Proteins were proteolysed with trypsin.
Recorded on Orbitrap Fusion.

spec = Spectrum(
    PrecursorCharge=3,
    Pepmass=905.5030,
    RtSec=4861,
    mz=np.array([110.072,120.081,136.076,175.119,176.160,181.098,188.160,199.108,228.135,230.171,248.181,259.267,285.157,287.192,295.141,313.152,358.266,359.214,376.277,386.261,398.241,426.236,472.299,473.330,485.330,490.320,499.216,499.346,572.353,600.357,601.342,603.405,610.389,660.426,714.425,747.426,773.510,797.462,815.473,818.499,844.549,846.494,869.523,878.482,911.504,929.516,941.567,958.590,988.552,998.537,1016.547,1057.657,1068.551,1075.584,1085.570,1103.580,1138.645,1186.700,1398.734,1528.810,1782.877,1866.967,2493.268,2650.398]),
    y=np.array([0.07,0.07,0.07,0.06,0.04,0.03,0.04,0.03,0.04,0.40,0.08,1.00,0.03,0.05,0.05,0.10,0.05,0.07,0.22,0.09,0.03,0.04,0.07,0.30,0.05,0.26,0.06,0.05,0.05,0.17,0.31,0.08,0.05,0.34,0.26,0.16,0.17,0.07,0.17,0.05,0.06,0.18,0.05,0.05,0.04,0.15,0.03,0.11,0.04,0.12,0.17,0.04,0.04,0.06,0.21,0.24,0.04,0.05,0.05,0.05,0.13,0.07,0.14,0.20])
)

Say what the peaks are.
376.277 y1; 490.320 y2; 603.405 y3; 660.426 y4; 773.510 y5; 844.549 y6; 958.590 y7; 1057.657 y8; 1186.700 y9; 359.214 b1; 472.299 b2; 601.342 b3; 714.425 b4; 815.473 b5; 929.516 b6; 1016.547 b7; 1103.580 b8; 1528.810 b12; 358.266 y1-H2O; 941.567 y7-NH3; 797.462 b5-H2O; 911.504 b6-H2O; 998.537 b7-H2O; 1085.570 b8-H2O; 988.552 a7; 1075.584 a8; 181.098 PT-H2O internal; 199.108 PT internal; 228.135 NI internal; 285.157 VNA internal; 295.141 PTN-H2O internal; 313.152 PTN internal; 398.241 VNAL internal; 426.236 PTNI internal; 230.171 intact tag

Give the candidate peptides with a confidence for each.
[+229.1629]-ELEITNSSPTNIEVNALGINK[+229.1629]
Match confidence: 99%

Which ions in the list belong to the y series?
y1, y2, y3, y4, y5, y6, y7, y8 and y9.

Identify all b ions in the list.
b1, b2, b3, b4, b5, b6, b7, b8 and b12.

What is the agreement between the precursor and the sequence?
Calculated m/z 905.5041 implies an error of -1.2 ppm.

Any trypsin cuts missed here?
Missed cleavages: none.